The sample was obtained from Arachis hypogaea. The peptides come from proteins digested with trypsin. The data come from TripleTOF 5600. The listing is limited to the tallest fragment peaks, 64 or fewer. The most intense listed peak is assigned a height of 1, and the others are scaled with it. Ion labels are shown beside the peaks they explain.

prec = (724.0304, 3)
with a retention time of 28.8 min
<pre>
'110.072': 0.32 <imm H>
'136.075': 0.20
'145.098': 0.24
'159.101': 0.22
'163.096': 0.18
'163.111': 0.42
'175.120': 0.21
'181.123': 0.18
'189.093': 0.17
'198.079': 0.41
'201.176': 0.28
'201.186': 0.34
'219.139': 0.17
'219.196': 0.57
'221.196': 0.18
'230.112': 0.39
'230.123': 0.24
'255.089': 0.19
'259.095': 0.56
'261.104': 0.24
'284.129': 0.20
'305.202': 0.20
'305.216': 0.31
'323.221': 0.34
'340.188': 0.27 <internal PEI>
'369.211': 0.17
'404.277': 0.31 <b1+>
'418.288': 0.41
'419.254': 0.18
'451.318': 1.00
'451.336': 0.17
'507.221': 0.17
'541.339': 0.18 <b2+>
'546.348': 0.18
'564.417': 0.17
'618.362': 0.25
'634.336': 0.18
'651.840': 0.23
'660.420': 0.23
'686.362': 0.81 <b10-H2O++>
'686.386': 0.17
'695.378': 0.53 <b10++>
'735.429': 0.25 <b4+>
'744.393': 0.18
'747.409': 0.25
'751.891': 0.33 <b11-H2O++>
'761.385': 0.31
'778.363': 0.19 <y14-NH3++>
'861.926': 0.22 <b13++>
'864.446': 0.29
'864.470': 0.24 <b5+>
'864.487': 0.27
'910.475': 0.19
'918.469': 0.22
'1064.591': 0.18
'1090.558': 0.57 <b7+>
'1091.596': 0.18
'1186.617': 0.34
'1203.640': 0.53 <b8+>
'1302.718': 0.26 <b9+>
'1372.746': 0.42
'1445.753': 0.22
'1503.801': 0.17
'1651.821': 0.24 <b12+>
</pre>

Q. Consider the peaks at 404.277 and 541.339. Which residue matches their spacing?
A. The step is 137.062; histidine (H) has residue mass 137.059 and matches it.

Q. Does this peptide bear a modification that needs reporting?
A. Yes. Present: an iTRAQ 8-plex tag on the N-terminus.

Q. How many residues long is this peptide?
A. A total of 17 residues.

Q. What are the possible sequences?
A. [iTRAQ8plex]-VHGHEPEIVSMMATQSL
Confidence: 0.99
Could also be: none in contention

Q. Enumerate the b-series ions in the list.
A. b1, b2, b4, b5, b7, b8, b9, b10, b12 and b13.